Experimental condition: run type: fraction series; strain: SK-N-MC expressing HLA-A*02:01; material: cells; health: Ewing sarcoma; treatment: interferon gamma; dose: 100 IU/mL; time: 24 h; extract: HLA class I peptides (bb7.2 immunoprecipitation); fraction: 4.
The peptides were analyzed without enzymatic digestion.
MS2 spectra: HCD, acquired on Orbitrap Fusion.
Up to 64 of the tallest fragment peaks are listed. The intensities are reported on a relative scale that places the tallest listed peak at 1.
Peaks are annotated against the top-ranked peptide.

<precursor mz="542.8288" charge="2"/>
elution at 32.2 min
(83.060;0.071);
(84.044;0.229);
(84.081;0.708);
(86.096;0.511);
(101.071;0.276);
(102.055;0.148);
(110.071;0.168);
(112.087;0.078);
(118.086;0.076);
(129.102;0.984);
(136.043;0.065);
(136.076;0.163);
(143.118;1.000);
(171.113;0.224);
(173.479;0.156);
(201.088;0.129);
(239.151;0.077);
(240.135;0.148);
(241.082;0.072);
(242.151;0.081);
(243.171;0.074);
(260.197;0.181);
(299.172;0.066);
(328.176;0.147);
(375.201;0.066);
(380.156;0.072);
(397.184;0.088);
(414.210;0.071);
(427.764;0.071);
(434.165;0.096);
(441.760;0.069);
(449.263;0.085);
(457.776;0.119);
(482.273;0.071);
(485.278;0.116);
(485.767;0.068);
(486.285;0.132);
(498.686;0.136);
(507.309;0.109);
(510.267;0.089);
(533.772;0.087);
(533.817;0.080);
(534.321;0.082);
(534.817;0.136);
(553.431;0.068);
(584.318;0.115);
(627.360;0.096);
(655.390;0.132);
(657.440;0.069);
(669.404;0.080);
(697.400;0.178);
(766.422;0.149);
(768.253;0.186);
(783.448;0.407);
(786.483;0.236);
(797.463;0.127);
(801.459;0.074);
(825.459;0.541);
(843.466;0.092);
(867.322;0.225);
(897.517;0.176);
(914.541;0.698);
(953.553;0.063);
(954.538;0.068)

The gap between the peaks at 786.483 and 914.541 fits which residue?
Difference 128.058, in line with glutamine (Q) (residue mass 128.059).

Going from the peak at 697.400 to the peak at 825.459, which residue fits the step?
Difference 128.059, in line with glutamine (Q) (residue mass 128.059).

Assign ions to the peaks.
260.197 y(2), 657.440 y(5), 786.483 y(6), 914.541 y(7), 457.776 y(7)^2, 507.309 y(8)^2, 171.113 b(2), 299.172 b(3), 584.318 b(5), 697.400 b(6), 825.459 b(7), 953.553 b(8), 243.171 y(2)-NH3, 897.517 y(7)-NH3, 449.263 y(7)-NH3^2, 143.118 a(2), 669.404 a(6), 797.463 a(7), 533.817 precursor-H2O^2, 242.151 int. LQ, 414.210 int. QER, 84.044 immonium E-H2O, 84.081 immonium K-NH3, 86.096 immonium L/I, 101.071 immonium Q, 102.055 immonium E, 112.087 immonium R-NH3, 534.321 precursor-H2O^2+i

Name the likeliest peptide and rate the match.
AVQERLQKL, 0.99